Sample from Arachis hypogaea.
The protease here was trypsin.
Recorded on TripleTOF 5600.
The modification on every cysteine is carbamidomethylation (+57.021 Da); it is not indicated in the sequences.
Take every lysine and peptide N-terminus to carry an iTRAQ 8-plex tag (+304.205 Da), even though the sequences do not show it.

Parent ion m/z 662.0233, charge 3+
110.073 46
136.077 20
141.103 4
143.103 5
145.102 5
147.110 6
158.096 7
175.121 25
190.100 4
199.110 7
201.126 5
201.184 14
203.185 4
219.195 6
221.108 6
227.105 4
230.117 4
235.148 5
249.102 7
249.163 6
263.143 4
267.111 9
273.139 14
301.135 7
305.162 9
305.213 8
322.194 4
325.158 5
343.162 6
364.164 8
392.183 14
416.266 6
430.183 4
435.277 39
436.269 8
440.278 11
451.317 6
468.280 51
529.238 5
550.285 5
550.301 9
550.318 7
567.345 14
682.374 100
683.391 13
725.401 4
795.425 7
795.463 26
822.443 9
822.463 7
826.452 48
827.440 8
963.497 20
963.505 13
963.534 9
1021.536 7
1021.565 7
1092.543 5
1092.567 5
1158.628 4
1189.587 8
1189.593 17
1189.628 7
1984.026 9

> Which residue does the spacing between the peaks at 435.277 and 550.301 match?
The difference is 115.024, which corresponds to aspartate (D), residue mass 115.027.

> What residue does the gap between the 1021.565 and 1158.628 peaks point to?
Subtraction gives 137.063, which matches the residue mass of histidine (H) (137.059).

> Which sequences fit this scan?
{"YVDLPEHYLDLFR": "99%"}

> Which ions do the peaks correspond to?
- 110.07: imm H
- 136.08: imm Y
- 158.10: y_1-NH3
- 175.12: y_1
- 199.11: internal PE-CO
- 227.11: internal PE
- 249.10: internal EH-H2O
- 267.11: internal EH
- 305.16: y_2-NH3
- 305.21: whole tag
- 322.19: y_2
- 364.16: internal PEH
- 392.18: internal YLD
- 435.28: y_3
- 440.28: a_1
- 468.28: b_1
- 550.30: y_4
- 567.35: b_2
- 682.37: b_3
- 795.46: b_4
- 826.45: y_6
- 963.51: y_7
- 1021.57: b_6
- 1092.54: y_8
- 1158.63: b_7
- 1189.59: y_9

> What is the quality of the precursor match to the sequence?
Error in ppm: +3.6 (calculated m/z 662.0209).

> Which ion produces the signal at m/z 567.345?
It is b_2 at m/z 567.345: the first 2 residues (YV), charge 1+.

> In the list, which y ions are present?
y1, y2, y3, y4, y6, y7, y8 and y9.

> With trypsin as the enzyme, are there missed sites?
None present.